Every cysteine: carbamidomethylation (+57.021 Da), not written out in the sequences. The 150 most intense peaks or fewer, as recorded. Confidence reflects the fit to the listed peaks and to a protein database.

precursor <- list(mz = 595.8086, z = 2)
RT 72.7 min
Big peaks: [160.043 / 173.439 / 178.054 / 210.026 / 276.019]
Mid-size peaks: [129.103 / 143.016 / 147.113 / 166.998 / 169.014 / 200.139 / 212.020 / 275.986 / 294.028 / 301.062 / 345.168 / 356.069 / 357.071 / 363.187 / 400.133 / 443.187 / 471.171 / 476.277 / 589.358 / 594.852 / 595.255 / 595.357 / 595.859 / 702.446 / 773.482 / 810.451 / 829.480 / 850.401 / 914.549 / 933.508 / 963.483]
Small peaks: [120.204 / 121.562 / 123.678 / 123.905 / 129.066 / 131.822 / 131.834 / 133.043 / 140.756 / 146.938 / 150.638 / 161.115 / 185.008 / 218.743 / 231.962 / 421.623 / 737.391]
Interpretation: EQCALLLSEK (prob. 0.90)
Formula: C50H87N13O18S | Calculated monoisotopic mass: 1189.6013 Da | Error: +1.2 ppm | Cleavages seen: 7 of 9 | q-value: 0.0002 | Source protein: Golgin subfamily A member 4 (Golga4, Q91VW5) | Taxon: Mus musculus | Stretches of unproven order: E1-Q2, S8-E9
Fragment matches:
129.103: y1-H2O
133.043: Imm-C(cam)
147.113: y1
363.187: y3
400.133: b3-H2O
471.171: b4-H2O
476.277: y4
589.358: y5
702.446: y6
773.482: y7
933.508: y8

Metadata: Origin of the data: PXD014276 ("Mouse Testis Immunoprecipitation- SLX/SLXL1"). Origin (species): Mus musculus. The enzyme used for digestion was trypsin. MS/MS fragmentation: HCD.